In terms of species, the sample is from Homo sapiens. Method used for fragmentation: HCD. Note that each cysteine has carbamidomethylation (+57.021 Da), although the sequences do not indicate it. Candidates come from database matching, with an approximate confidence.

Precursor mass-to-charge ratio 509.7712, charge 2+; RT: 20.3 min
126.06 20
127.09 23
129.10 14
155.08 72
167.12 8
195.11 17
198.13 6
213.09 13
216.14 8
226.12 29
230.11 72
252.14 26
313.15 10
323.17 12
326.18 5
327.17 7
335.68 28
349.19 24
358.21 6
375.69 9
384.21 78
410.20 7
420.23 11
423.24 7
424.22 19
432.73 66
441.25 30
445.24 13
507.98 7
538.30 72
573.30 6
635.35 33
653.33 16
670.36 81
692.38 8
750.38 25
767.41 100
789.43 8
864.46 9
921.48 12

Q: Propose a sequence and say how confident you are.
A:
1. PGPPPQSKPN: 99%

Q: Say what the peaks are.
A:
* 127.09 = a_2
* 155.08 = b_2
* 167.12 = int PP-CO
* 195.11 = int PP
* 198.13 = int PQ-CO
* 213.09 = y_2-NH3
* 216.14 = int SK
* 226.12 = int PQ
* 230.11 = y_2
* 252.14 = b_3
* 313.15 = int PQS
* 323.17 = int PPQ
* 327.17 = y_6-NH3²⁺
* 335.68 = y_6²⁺
* 349.19 = b_4
* 358.21 = y_3
* 375.69 = y_7-NH3²⁺
* 384.21 = y_7²⁺
* 410.20 = int PPQS
* 420.23 = int PPPQ
* 424.22 = y_8-NH3²⁺
* 432.73 = y_8²⁺
* 441.25 = int PQSK
* 445.24 = y_4
* 538.30 = int PPQSK
* 573.30 = y_5
* 635.35 = int PPPQSK
* 653.33 = y_6-NH3
* 670.36 = y_6
* 750.38 = y_7-NH3
* 767.41 = y_7
* 789.43 = b_8
* 864.46 = y_8
* 921.48 = y_9